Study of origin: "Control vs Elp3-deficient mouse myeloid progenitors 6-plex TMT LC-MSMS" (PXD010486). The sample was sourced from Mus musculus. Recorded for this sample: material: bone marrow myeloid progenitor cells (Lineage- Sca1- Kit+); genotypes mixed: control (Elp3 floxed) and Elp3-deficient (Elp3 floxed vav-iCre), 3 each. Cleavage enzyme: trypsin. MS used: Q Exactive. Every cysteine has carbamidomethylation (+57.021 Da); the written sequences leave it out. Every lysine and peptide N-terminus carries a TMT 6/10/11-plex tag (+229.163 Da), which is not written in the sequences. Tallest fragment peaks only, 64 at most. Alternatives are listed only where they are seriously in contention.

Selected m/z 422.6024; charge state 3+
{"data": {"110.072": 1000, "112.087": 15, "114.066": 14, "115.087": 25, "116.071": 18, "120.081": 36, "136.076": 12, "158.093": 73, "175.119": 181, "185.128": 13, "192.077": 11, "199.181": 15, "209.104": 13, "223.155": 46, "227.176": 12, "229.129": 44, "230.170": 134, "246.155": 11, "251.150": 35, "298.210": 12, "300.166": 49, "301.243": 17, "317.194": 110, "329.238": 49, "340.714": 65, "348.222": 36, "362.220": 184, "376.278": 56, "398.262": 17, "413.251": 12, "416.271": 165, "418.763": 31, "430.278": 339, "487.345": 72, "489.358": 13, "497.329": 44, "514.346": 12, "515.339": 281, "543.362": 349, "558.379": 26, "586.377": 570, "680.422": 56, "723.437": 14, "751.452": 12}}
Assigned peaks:
- y1+, 175.119
- y2+, 246.155
- y3+, 317.194
- y4+, 430.278
- y5+, 543.362
- y6+, 680.422
- y6++, 340.714
- y7+, 751.452
- b1+, 329.238
- b2+, 416.271
- b3+, 515.339
- b4+, 586.377
- b5+, 723.437
- b5++, 362.220
- b6++, 418.763
- y1-NH3+, 158.093
- y2-NH3+, 229.129
- y3-NH3+, 300.166
- y4-NH3+, 413.251
- b2-H2O+, 398.262
- b3-H2O+, 497.329
- a1+, 301.243
- a3+, 487.345
- a4+, 558.379
- internal LA, 185.128
- internal LL-CO, 199.181
- internal AH, 209.104
- internal HL-CO, 223.155
- internal LL, 227.176
- internal HL, 251.150
- internal LLA, 298.210
- H immonium, 110.072
- R-NH3 immonium, 112.087
- cleaved tag, 230.170
Ranked matches:
* VSVAHLLAAR (0.99)
Mods: only the fixed ones
Chemical formula: C54[13C]4H101N16[15N]O14
Theoretical neutral mass: 1264.7818 Da
Error: +2.8 ppm
Share of listed intensity explained: 95%
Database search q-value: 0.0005
Protein match: Protein FAM98A (Fam98a, Q3TJZ6)
Residues: 263-272
Neutral mass: 1264.785 Da